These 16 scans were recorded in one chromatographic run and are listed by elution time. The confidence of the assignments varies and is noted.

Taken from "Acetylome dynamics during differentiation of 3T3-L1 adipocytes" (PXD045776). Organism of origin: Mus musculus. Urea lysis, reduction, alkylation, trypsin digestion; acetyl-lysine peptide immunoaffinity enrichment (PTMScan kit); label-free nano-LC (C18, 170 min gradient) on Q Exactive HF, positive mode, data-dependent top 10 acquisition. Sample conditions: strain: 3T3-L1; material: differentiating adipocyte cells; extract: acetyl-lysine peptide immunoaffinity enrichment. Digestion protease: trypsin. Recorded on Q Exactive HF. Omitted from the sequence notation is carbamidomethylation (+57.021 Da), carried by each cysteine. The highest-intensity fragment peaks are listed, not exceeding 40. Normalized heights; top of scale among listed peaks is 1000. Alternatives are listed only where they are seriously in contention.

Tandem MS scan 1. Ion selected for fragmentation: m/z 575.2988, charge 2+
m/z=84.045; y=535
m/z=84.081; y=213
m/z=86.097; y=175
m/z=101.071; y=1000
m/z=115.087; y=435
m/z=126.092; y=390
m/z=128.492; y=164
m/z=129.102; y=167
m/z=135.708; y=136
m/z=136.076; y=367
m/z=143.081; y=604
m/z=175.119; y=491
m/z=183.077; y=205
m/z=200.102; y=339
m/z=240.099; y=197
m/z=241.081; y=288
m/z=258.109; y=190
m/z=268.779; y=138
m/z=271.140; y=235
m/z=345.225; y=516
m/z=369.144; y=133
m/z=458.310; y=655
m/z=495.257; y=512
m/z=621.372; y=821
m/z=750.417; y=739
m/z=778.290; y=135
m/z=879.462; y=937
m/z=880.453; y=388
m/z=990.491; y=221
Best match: AAQEEYIK(ac)R - 0.99
Interpreted peaks:
m/z=84.045; y=535; label=immonium E-18
m/z=84.081; y=213; label=?
m/z=86.097; y=175; label=immonium L/I
m/z=101.071; y=1000; label=immonium Q
m/z=115.087; y=435; label=a(2)
m/z=126.092; y=390; label=immonium K(ac)-17
m/z=128.492; y=164; label=?
m/z=129.102; y=167; label=?
m/z=135.708; y=136; label=?
m/z=136.076; y=367; label=immonium Y
m/z=143.081; y=604; label=b(2)
m/z=175.119; y=491; label=y(1)
m/z=183.077; y=205; label=?
m/z=200.102; y=339; label=internal AQ
m/z=240.099; y=197; label=internal QE-18
m/z=241.081; y=288; label=?
m/z=258.109; y=190; label=internal QE
m/z=268.779; y=138; label=?
m/z=271.140; y=235; label=b(3)
m/z=345.225; y=516; label=y(2)
m/z=369.144; y=133; label=?
m/z=458.310; y=655; label=y(3)
m/z=495.257; y=512; label=y(7)-18^2
m/z=621.372; y=821; label=y(4)
m/z=750.417; y=739; label=y(5)
m/z=778.290; y=135; label=?
m/z=879.462; y=937; label=y(6)
m/z=880.453; y=388; label=?
m/z=990.491; y=221; label=y(7)-17

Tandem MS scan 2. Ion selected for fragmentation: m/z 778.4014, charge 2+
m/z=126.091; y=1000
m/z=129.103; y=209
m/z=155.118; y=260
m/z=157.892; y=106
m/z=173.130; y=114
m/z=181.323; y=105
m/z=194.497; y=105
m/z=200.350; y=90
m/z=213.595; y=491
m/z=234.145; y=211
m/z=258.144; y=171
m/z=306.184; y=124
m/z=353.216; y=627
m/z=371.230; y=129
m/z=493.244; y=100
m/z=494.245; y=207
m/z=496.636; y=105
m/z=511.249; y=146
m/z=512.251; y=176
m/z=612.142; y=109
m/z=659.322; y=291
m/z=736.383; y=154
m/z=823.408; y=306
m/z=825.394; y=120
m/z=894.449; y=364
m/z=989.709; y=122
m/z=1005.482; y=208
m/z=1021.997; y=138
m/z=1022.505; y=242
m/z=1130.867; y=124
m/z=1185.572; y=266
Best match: LSK(ac)YQASTSNTVSK - 0.90
Interpreted peaks:
m/z=126.091; y=1000; label=immonium K(ac)-17
m/z=129.103; y=209; label=y(1)-18
m/z=155.118; y=260; label=?
m/z=157.892; y=106; label=?
m/z=173.130; y=114; label=a(2)
m/z=181.323; y=105; label=?
m/z=194.497; y=105; label=?
m/z=200.350; y=90; label=?
m/z=213.595; y=491; label=?
m/z=234.145; y=211; label=y(2)
m/z=258.144; y=171; label=?
m/z=306.184; y=124; label=?
m/z=353.216; y=627; label=b(3)-18
m/z=371.230; y=129; label=b(3)
m/z=493.244; y=100; label=?
m/z=494.245; y=207; label=?
m/z=496.636; y=105; label=?
m/z=511.249; y=146; label=?
m/z=512.251; y=176; label=?
m/z=612.142; y=109; label=?
m/z=659.322; y=291; label=?
m/z=736.383; y=154; label=y(7)
m/z=823.408; y=306; label=y(8)
m/z=825.394; y=120; label=?
m/z=894.449; y=364; label=y(9)
m/z=989.709; y=122; label=?
m/z=1005.482; y=208; label=y(10)-17
m/z=1021.997; y=138; label=?
m/z=1022.505; y=242; label=y(10)
m/z=1130.867; y=124; label=?
m/z=1185.572; y=266; label=y(11)

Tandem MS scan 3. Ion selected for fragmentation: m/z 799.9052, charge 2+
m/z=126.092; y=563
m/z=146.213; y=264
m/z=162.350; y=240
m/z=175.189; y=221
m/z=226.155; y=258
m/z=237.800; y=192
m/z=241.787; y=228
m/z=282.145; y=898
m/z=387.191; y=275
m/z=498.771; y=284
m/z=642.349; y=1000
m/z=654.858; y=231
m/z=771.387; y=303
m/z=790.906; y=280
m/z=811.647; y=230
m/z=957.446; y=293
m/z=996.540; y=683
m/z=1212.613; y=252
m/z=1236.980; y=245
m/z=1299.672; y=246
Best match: (ac)-SK(ac)SESPKEPEQLR - 0.90
Interpreted peaks:
m/z=126.092; y=563; label=immonium K(ac)-17
m/z=146.213; y=264; label=?
m/z=162.350; y=240; label=?
m/z=175.189; y=221; label=?
m/z=226.155; y=258; label=internal PK
m/z=237.800; y=192; label=?
m/z=241.787; y=228; label=?
m/z=282.145; y=898; label=b(2)-18
m/z=387.191; y=275; label=b(3)
m/z=498.771; y=284; label=y(8)^2
m/z=642.349; y=1000; label=y(5)
m/z=654.858; y=231; label=?
m/z=771.387; y=303; label=y(6)
m/z=790.906; y=280; label=precursor-18^2
m/z=811.647; y=230; label=?
m/z=957.446; y=293; label=b(8)
m/z=996.540; y=683; label=y(8)
m/z=1212.613; y=252; label=y(10)
m/z=1236.980; y=245; label=?
m/z=1299.672; y=246; label=y(11)

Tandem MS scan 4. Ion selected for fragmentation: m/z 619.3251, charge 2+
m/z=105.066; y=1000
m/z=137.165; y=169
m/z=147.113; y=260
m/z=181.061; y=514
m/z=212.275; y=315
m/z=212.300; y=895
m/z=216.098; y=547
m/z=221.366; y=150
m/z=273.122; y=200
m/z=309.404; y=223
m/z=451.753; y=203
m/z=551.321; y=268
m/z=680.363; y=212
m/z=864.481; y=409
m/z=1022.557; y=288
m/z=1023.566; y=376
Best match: SQGTALEK(ac)YAK - 0.98
Interpreted peaks:
m/z=105.066; y=1000; label=?
m/z=137.165; y=169; label=?
m/z=147.113; y=260; label=y(1)
m/z=181.061; y=514; label=?
m/z=212.275; y=315; label=?
m/z=212.300; y=895; label=?
m/z=216.098; y=547; label=b(2)
m/z=221.366; y=150; label=?
m/z=273.122; y=200; label=b(3)
m/z=309.404; y=223; label=?
m/z=451.753; y=203; label=?
m/z=551.321; y=268; label=y(4)
m/z=680.363; y=212; label=y(5)
m/z=864.481; y=409; label=y(7)
m/z=1022.557; y=288; label=y(9)
m/z=1023.566; y=376; label=?

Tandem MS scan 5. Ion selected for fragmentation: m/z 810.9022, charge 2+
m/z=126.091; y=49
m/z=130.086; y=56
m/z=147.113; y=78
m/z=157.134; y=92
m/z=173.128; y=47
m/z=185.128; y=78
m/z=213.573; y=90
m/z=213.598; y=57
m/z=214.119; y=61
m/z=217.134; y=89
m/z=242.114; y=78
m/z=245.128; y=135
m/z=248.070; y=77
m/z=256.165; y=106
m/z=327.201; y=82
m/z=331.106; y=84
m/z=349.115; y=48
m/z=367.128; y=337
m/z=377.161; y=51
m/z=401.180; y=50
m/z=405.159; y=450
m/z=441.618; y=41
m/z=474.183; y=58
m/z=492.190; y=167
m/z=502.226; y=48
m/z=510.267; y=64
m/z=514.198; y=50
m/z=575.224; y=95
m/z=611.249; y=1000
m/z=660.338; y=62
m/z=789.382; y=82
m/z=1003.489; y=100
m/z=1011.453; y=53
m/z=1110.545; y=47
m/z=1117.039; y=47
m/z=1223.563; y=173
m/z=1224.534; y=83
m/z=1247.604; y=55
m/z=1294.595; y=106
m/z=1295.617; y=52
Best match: ALAAAGYDVEK(ac)NNSR - 0.99
Interpreted peaks:
m/z=126.091; y=49; label=immonium K(ac)-17
m/z=130.086; y=56; label=?
m/z=147.113; y=78; label=?
m/z=157.134; y=92; label=a(2)
m/z=173.128; y=47; label=?
m/z=185.128; y=78; label=b(2)
m/z=213.573; y=90; label=?
m/z=213.598; y=57; label=?
m/z=214.119; y=61; label=internal AAA
m/z=217.134; y=89; label=?
m/z=242.114; y=78; label=?
m/z=245.128; y=135; label=y(2)-17
m/z=248.070; y=77; label=?
m/z=256.165; y=106; label=b(3)
m/z=327.201; y=82; label=b(4)
m/z=331.106; y=84; label=?
m/z=349.115; y=48; label=?
m/z=367.128; y=337; label=?
m/z=377.161; y=51; label=?
m/z=401.180; y=50; label=?
m/z=405.159; y=450; label=?
m/z=441.618; y=41; label=?
m/z=474.183; y=58; label=?
m/z=492.190; y=167; label=?
m/z=502.226; y=48; label=?
m/z=510.267; y=64; label=?
m/z=514.198; y=50; label=?
m/z=575.224; y=95; label=?
m/z=611.249; y=1000; label=?
m/z=660.338; y=62; label=y(5)
m/z=789.382; y=82; label=y(6)
m/z=1003.489; y=100; label=y(8)
m/z=1011.453; y=53; label=?
m/z=1110.545; y=47; label=?
m/z=1117.039; y=47; label=?
m/z=1223.563; y=173; label=y(10)
m/z=1224.534; y=83; label=?
m/z=1247.604; y=55; label=?
m/z=1294.595; y=106; label=y(11)
m/z=1295.617; y=52; label=?

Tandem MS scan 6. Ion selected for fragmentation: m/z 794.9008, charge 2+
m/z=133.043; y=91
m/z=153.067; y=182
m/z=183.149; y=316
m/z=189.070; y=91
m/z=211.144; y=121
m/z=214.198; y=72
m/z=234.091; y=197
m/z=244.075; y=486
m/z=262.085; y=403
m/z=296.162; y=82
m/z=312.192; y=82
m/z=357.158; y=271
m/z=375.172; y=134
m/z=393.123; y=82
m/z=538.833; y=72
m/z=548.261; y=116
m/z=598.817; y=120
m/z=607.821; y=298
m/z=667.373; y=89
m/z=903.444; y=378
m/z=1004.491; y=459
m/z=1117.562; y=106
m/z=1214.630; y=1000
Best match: CTLPLTGK(ac)QCVNR - 0.99
Interpreted peaks:
m/z=133.043; y=91; label=a(1)
m/z=153.067; y=182; label=?
m/z=183.149; y=316; label=internal LP-28
m/z=189.070; y=91; label=?
m/z=211.144; y=121; label=internal LP
m/z=214.198; y=72; label=?
m/z=234.091; y=197; label=a(2)
m/z=244.075; y=486; label=b(2)-18
m/z=262.085; y=403; label=b(2)
m/z=296.162; y=82; label=?
m/z=312.192; y=82; label=internal TLP
m/z=357.158; y=271; label=b(3)-18
m/z=375.172; y=134; label=b(3)
m/z=393.123; y=82; label=?
m/z=538.833; y=72; label=?
m/z=548.261; y=116; label=y(4)
m/z=598.817; y=120; label=y(10)-18^2
m/z=607.821; y=298; label=y(10)^2
m/z=667.373; y=89; label=internal PLTGK(ac)Q
m/z=903.444; y=378; label=y(7)
m/z=1004.491; y=459; label=y(8)
m/z=1117.562; y=106; label=?
m/z=1214.630; y=1000; label=y(10)

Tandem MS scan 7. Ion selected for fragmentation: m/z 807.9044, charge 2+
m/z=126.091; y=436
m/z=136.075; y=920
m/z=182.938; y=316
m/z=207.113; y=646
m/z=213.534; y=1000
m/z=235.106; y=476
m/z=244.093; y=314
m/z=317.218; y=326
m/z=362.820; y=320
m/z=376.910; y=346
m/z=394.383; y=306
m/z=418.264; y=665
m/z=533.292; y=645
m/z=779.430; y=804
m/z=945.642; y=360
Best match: YATGENTVFVDTK(ac)K - 0.85; or YATGENTVFVDTKK(ac) - 0.05
Interpreted peaks for the first candidate:
m/z=126.091; y=436; label=immonium K(ac)-17
m/z=136.075; y=920; label=immonium Y
m/z=182.938; y=316; label=?
m/z=207.113; y=646; label=a(2)
m/z=213.534; y=1000; label=?
m/z=235.106; y=476; label=b(2)
m/z=244.093; y=314; label=internal EN
m/z=317.218; y=326; label=y(2)
m/z=362.820; y=320; label=?
m/z=376.910; y=346; label=?
m/z=394.383; y=306; label=?
m/z=418.264; y=665; label=y(3)
m/z=533.292; y=645; label=y(4)
m/z=779.430; y=804; label=y(6)
m/z=945.642; y=360; label=?

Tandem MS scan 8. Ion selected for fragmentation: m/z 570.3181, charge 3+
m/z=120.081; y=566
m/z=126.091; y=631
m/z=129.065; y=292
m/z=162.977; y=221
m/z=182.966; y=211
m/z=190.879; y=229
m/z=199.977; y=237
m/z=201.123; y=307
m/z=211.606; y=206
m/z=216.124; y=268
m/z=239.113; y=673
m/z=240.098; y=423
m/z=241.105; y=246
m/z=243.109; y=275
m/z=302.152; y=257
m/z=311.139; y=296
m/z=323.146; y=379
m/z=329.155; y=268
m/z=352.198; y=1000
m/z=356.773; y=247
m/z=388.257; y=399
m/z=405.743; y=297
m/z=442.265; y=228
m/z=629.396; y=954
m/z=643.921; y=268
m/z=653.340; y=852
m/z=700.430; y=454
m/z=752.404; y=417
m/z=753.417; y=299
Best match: THLPGFVEQAGALK(ac)AK - 0.80; or THLPGFVEQAGALKAK(ac) - 0.10
Interpreted peaks for the first candidate:
m/z=120.081; y=566; label=immonium F
m/z=126.091; y=631; label=immonium K(ac)-17
m/z=129.065; y=292; label=internal AG
m/z=162.977; y=221; label=?
m/z=182.966; y=211; label=?
m/z=190.879; y=229; label=?
m/z=199.977; y=237; label=?
m/z=201.123; y=307; label=y(2)-17
m/z=211.606; y=206; label=?
m/z=216.124; y=268; label=b(4)-18^2
m/z=239.113; y=673; label=b(2)
m/z=240.098; y=423; label=?
m/z=241.105; y=246; label=?
m/z=243.109; y=275; label=?
m/z=302.152; y=257; label=?
m/z=311.139; y=296; label=?
m/z=323.146; y=379; label=?
m/z=329.155; y=268; label=?
m/z=352.198; y=1000; label=b(3)
m/z=356.773; y=247; label=?
m/z=388.257; y=399; label=y(3)
m/z=405.743; y=297; label=?
m/z=442.265; y=228; label=?
m/z=629.396; y=954; label=y(6)
m/z=643.921; y=268; label=?
m/z=653.340; y=852; label=b(6)
m/z=700.430; y=454; label=y(7)
m/z=752.404; y=417; label=b(7)
m/z=753.417; y=299; label=?

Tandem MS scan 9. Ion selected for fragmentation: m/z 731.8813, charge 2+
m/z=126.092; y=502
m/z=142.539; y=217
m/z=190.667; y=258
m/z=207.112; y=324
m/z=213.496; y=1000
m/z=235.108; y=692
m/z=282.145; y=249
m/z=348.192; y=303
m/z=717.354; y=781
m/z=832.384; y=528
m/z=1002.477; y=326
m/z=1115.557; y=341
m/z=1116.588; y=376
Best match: SFLLK(ac)DPETSQR - 0.90
Interpreted peaks:
m/z=126.092; y=502; label=immonium K(ac)-17
m/z=142.539; y=217; label=?
m/z=190.667; y=258; label=?
m/z=207.112; y=324; label=a(2)
m/z=213.496; y=1000; label=?
m/z=235.108; y=692; label=b(2)
m/z=282.145; y=249; label=?
m/z=348.192; y=303; label=b(3)
m/z=717.354; y=781; label=y(6)
m/z=832.384; y=528; label=y(7)
m/z=1002.477; y=326; label=y(8)
m/z=1115.557; y=341; label=y(9)
m/z=1116.588; y=376; label=?

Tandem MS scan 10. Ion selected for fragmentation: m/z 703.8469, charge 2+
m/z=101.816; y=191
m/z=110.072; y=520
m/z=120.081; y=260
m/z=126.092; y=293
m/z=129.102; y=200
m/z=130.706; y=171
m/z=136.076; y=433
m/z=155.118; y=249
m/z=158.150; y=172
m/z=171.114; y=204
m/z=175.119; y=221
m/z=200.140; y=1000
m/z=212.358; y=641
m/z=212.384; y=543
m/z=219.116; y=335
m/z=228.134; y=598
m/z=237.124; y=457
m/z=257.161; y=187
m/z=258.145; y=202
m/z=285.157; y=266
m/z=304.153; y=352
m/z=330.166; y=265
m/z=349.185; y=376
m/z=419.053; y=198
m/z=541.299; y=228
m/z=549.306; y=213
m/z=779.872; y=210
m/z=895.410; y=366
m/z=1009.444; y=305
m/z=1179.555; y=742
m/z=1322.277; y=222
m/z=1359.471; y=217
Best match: NIGLNCWTVSSR - 0.99
Interpreted peaks:
m/z=101.816; y=191; label=?
m/z=110.072; y=520; label=?
m/z=120.081; y=260; label=?
m/z=126.092; y=293; label=?
m/z=129.102; y=200; label=?
m/z=130.706; y=171; label=?
m/z=136.076; y=433; label=?
m/z=155.118; y=249; label=?
m/z=158.150; y=172; label=?
m/z=171.114; y=204; label=?
m/z=175.119; y=221; label=y(1)
m/z=200.140; y=1000; label=a(2)
m/z=212.358; y=641; label=?
m/z=212.384; y=543; label=?
m/z=219.116; y=335; label=?
m/z=228.134; y=598; label=b(2)
m/z=237.124; y=457; label=?
m/z=257.161; y=187; label=a(3)
m/z=258.145; y=202; label=?
m/z=285.157; y=266; label=b(3)
m/z=304.153; y=352; label=?
m/z=330.166; y=265; label=?
m/z=349.185; y=376; label=y(3)
m/z=419.053; y=198; label=?
m/z=541.299; y=228; label=?
m/z=549.306; y=213; label=y(5)
m/z=779.872; y=210; label=?
m/z=895.410; y=366; label=y(7)
m/z=1009.444; y=305; label=y(8)
m/z=1179.555; y=742; label=y(10)
m/z=1322.277; y=222; label=?
m/z=1359.471; y=217; label=?

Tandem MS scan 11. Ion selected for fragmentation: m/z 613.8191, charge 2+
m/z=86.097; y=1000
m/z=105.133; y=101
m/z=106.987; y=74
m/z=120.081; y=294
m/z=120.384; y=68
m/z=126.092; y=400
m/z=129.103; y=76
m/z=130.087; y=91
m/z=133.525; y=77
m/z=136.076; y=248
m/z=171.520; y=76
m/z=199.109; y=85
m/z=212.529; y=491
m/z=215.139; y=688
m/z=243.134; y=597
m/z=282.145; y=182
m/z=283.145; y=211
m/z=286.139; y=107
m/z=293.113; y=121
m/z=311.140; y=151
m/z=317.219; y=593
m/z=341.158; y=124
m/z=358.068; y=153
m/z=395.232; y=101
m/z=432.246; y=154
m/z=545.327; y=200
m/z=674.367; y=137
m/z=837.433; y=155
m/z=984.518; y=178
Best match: IEFYELDK(ac)K - 0.99
Interpreted peaks:
m/z=86.097; y=1000; label=immonium L/I
m/z=105.133; y=101; label=?
m/z=106.987; y=74; label=?
m/z=120.081; y=294; label=immonium F
m/z=120.384; y=68; label=?
m/z=126.092; y=400; label=immonium K(ac)-17
m/z=129.103; y=76; label=y(1)-18
m/z=130.087; y=91; label=y(1)-17
m/z=133.525; y=77; label=?
m/z=136.076; y=248; label=immonium Y
m/z=171.520; y=76; label=?
m/z=199.109; y=85; label=?
m/z=212.529; y=491; label=?
m/z=215.139; y=688; label=a(2)
m/z=243.134; y=597; label=b(2)
m/z=282.145; y=182; label=?
m/z=283.145; y=211; label=internal FY-28
m/z=286.139; y=107; label=internal DK(ac)
m/z=293.113; y=121; label=internal YE
m/z=311.140; y=151; label=internal FY
m/z=317.219; y=593; label=y(2)
m/z=341.158; y=124; label=?
m/z=358.068; y=153; label=?
m/z=395.232; y=101; label=?
m/z=432.246; y=154; label=y(3)
m/z=545.327; y=200; label=y(4)
m/z=674.367; y=137; label=y(5)
m/z=837.433; y=155; label=y(6)
m/z=984.518; y=178; label=y(7)

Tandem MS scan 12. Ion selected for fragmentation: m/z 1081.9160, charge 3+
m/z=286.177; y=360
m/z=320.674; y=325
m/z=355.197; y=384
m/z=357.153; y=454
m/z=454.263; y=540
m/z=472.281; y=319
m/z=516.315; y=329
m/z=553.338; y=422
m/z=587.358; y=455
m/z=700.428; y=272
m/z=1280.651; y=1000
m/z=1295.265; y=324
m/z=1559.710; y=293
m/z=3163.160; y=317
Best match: ALTSVVLPSQGPGGASELSSAHQLQQIAAK(ac)QK - 0.60; or anything else - 0.40
Interpreted peaks:
m/z=286.177; y=360; label=b(3)
m/z=320.674; y=325; label=?
m/z=355.197; y=384; label=b(4)-18
m/z=357.153; y=454; label=?
m/z=454.263; y=540; label=b(5)-18
m/z=472.281; y=319; label=b(5)
m/z=516.315; y=329; label=y(4)
m/z=553.338; y=422; label=b(6)-18
m/z=587.358; y=455; label=y(5)
m/z=700.428; y=272; label=y(6)
m/z=1280.651; y=1000; label=y(25)^2
m/z=1295.265; y=324; label=?
m/z=1559.710; y=293; label=?
m/z=3163.160; y=317; label=?

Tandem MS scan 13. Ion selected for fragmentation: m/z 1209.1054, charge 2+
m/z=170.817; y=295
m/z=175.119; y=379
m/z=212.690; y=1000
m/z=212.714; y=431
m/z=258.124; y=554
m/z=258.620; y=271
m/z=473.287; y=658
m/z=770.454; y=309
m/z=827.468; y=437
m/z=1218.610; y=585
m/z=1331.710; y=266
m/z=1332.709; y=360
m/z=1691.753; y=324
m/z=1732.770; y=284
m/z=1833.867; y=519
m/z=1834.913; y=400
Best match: AWIGGVGDCK(ac)LGGNYGPTVAVQR - 0.90
Interpreted peaks:
m/z=170.817; y=295; label=?
m/z=175.119; y=379; label=y(1)
m/z=212.690; y=1000; label=?
m/z=212.714; y=431; label=?
m/z=258.124; y=554; label=b(2)
m/z=258.620; y=271; label=?
m/z=473.287; y=658; label=y(4)
m/z=770.454; y=309; label=y(7)
m/z=827.468; y=437; label=y(8)
m/z=1218.610; y=585; label=y(12)
m/z=1331.710; y=266; label=y(13)
m/z=1332.709; y=360; label=y(13) isotope
m/z=1691.753; y=324; label=?
m/z=1732.770; y=284; label=?
m/z=1833.867; y=519; label=y(17)
m/z=1834.913; y=400; label=?

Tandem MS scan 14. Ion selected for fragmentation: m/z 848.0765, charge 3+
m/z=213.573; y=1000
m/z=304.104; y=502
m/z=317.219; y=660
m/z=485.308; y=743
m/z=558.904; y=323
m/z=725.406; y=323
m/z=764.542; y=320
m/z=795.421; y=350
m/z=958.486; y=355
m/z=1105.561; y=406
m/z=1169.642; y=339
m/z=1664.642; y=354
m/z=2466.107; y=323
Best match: GPDEEGVHEINFLFYYESVK(ac)K - 0.50; or GPDEEGVHEINFLFYYESVKK(ac) - 0.10; or anything else - 0.40
Interpreted peaks for the first candidate:
m/z=213.573; y=1000; label=?
m/z=304.104; y=502; label=?
m/z=317.219; y=660; label=y(2)
m/z=485.308; y=743; label=y(4)-18
m/z=558.904; y=323; label=?
m/z=725.406; y=323; label=?
m/z=764.542; y=320; label=?
m/z=795.421; y=350; label=y(6)
m/z=958.486; y=355; label=y(7)
m/z=1105.561; y=406; label=y(8)
m/z=1169.642; y=339; label=?
m/z=1664.642; y=354; label=?
m/z=2466.107; y=323; label=?

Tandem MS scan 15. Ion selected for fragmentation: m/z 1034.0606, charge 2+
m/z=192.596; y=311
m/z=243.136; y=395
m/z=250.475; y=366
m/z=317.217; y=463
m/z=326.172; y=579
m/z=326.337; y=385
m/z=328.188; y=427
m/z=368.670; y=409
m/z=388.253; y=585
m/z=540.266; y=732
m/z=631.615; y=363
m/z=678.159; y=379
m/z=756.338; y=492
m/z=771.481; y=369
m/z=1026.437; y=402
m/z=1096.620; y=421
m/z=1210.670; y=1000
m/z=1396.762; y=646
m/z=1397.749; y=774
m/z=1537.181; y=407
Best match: DVLETLWGGPANLEAIAK(ac)K - 0.75; or DVLETLWGGPANLEAIAKK(ac) - 0.15
Interpreted peaks for the first candidate:
m/z=192.596; y=311; label=?
m/z=243.136; y=395; label=?
m/z=250.475; y=366; label=?
m/z=317.217; y=463; label=y(2)
m/z=326.172; y=579; label=?
m/z=326.337; y=385; label=?
m/z=328.188; y=427; label=b(3)
m/z=368.670; y=409; label=?
m/z=388.253; y=585; label=y(3)
m/z=540.266; y=732; label=b(5)-18
m/z=631.615; y=363; label=?
m/z=678.159; y=379; label=?
m/z=756.338; y=492; label=?
m/z=771.481; y=369; label=?
m/z=1026.437; y=402; label=?
m/z=1096.620; y=421; label=y(10)
m/z=1210.670; y=1000; label=y(12)
m/z=1396.762; y=646; label=y(13)
m/z=1397.749; y=774; label=?
m/z=1537.181; y=407; label=?

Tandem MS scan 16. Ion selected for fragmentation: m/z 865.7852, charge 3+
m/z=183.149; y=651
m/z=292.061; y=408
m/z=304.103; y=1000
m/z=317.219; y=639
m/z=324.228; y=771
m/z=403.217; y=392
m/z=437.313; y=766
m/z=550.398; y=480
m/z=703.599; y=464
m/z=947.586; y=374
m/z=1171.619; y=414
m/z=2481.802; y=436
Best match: LPILIFPEGTCINNTSVMMFK(ac)K - 0.50; or LPILIFPEGTCINNTSVMMFKK(ac) - 0.10; or anything else - 0.40
Interpreted peaks for the first candidate:
m/z=183.149; y=651; label=a(2)
m/z=292.061; y=408; label=?
m/z=304.103; y=1000; label=?
m/z=317.219; y=639; label=y(2)
m/z=324.228; y=771; label=b(3)
m/z=403.217; y=392; label=?
m/z=437.313; y=766; label=b(4)
m/z=550.398; y=480; label=b(5)
m/z=703.599; y=464; label=?
m/z=947.586; y=374; label=?
m/z=1171.619; y=414; label=?
m/z=2481.802; y=436; label=?